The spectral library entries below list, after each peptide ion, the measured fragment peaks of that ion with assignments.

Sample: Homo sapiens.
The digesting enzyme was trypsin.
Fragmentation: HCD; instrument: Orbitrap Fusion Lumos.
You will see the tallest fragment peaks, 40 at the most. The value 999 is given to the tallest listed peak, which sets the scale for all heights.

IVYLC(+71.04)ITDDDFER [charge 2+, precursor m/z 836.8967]
147.059 : 97
175.119 : 129 y1+
178.221 : 24
185.165 : 421 a2+
213.160 : 550 b2+
235.145 : 35 int VY-CO
241.065 : 37
249.160 : 194 int YL-CO
260.143 : 140 int LC(+71.04)-CO
263.140 : 56 int VY
277.156 : 81 int YL
288.139 : 92 int LC(+71.04)
331.203 : 103
346.178 : 112
370.108 : 88
376.224 : 387 b3+
389.186 : 27 int C(+71.04)IT
395.267 : 37
401.224 : 27 int LC(+71.04)I
441.146 : 69
445.246 : 54
451.227 : 199 y3+
459.263 : 37
461.311 : 29 a4+
489.309 : 41 b4+
558.329 : 48
566.259 : 185 y4+
592.750 : 32 y9++
681.287 : 222 y5+
796.314 : 160 y6+
880.349 : 25
897.361 : 699 y7+
1010.445 : 551 y8+
1060.581 : 24
1064.450 : 30
1167.476 : 38 y9-NH3+
1184.489 : 999 y9+
1297.574 : 375 y10+
1460.637 : 362 y11+
1559.694 : 25 y12+
Estimated probability: 90%